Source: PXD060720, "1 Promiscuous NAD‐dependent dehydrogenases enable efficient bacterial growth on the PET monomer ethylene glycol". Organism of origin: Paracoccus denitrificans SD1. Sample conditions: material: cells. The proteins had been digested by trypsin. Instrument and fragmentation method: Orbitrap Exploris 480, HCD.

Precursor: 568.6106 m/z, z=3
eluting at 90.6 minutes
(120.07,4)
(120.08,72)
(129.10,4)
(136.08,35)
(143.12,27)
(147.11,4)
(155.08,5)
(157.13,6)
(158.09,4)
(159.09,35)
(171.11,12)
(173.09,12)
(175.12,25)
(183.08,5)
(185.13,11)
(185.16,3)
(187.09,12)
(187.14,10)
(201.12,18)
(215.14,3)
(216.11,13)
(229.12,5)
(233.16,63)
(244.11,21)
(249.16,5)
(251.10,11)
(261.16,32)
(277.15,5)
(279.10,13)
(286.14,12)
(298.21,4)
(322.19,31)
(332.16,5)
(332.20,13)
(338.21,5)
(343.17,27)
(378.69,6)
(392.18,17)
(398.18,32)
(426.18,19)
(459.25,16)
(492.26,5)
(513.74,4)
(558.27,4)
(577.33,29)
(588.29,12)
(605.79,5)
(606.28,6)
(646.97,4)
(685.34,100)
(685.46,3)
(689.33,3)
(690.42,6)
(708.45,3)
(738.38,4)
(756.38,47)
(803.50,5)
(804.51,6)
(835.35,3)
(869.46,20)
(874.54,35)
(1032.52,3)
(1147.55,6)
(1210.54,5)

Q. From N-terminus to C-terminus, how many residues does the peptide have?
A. A total of 14 residues.

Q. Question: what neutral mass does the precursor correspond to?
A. 1702.810 Da, from (m/z − 1.00728) × 3.

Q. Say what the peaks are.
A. {"175.12": "y1", "459.25": "y3", "588.29": "y4", "685.34": "y5", "343.17": "y5(2+)", "756.38": "y6", "378.69": "y6(2+)", "869.46": "y7", "1032.52": "y8", "1147.55": "y9", "835.35": "b7", "158.09": "y1-NH3", "183.08": "b2-H2O", "426.18": "b4-H2O", "173.09": "a2", "157.13": "int(LA-CO)", "185.13": "int(LA)", "201.12": "int(LD-CO)", "216.11": "int(GW-CO)", "229.12": "int(LD)", "244.11": "int(GW)", "249.16": "int(YL-CO)", "251.10": "int(DY-CO)", "277.15": "int(YL)", "279.10": "int(DY)", "392.18": "int(LDY)", "120.08": "imm F", "136.08": "imm Y", "159.09": "imm W"}

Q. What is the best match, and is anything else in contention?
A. EAGWLDYLAPEFHR [98%]

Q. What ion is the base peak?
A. The peak at m/z 685.34 belongs to y5, i.e. the last 5 residues (PEFHR), charge 1+.